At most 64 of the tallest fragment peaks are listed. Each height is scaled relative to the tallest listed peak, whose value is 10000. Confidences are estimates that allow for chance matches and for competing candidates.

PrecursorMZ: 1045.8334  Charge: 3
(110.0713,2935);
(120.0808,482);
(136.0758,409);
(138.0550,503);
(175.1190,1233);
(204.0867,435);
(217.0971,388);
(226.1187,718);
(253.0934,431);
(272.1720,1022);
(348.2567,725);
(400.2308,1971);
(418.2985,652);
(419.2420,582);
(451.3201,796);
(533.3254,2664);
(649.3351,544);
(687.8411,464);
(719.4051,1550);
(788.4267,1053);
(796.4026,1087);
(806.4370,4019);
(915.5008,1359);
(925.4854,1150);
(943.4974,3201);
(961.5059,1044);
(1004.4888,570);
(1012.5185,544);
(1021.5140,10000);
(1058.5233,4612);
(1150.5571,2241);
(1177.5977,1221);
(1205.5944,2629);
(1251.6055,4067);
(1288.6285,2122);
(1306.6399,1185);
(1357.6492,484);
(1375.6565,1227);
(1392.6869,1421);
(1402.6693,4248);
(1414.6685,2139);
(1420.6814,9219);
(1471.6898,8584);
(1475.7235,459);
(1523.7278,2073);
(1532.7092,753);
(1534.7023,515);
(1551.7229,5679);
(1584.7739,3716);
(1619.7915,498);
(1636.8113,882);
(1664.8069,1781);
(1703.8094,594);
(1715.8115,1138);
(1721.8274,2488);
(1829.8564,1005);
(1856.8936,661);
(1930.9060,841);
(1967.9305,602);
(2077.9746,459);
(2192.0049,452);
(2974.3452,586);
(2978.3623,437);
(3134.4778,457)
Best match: (+304.21)-LDWSHN(+0.98)FTNMLGYTEPQFTELMR
Conf.: 99%
Competing matches: none in contention
Molecular formula: C135[13C]7H208N32[15N]2O42S2 | Calculated mass: 3134.4802 Da | Error: -0.6 ppm | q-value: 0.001 | Observed mass: 3134.478 Da
Peaks accounted for:
| m/z | ion |
|---|---|
| 175.1190 | y1 |
| 419.2420 | y3 |
| 649.3351 | y5 |
| 796.4026 | y6 |
| 1021.5140 | y8 |
| 1150.5571 | y9 |
| 1251.6055 | y10 |
| 1414.6685 | y11 |
| 1471.6898 | y12 |
| 1584.7739 | y13 |
| 1715.8115 | y14 |
| 1829.8564 | y15 |
| 1930.9060 | y16 |
| 2077.9746 | y17 |
| 418.2985 | b1 |
| 533.3254 | b2 |
| 719.4051 | b3 |
| 806.4370 | b4 |
| 943.4974 | b5 |
| 1058.5233 | b6 |
| 1205.5944 | b7 |
| 1306.6399 | b8 |
| 1420.6814 | b9 |
| 1551.7229 | b10 |
| 1664.8069 | b11 |
| 1721.8274 | b12 |
| 1004.4888 | y8-NH3 |
| 788.4267 | b4-H2O |
| 925.4854 | b5-H2O |
| 1288.6285 | b8-H2O |
| 1402.6693 | b9-H2O |
| 1534.7023 | b10-NH3 |
| 1703.8094 | b12-H2O |
| 1967.9305 | b14-H2O |
| 915.5008 | a5 |
| 1177.5977 | a7 |
| 1392.6869 | a9 |
| 1523.7278 | a10 |
| 1636.8113 | a11 |
| 226.1187 | internal PQ |
| 253.0934 | internal HN(+0.98) |
| 110.0713 | imm H |
| 120.0808 | imm F |
| 136.0758 | imm Y |

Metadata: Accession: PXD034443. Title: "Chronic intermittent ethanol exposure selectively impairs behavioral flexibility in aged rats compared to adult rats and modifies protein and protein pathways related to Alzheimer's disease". The specimen is from Rattus norvegicus. Digestion enzyme: trypsin. The instrument in this experiment was Q Exactive HF.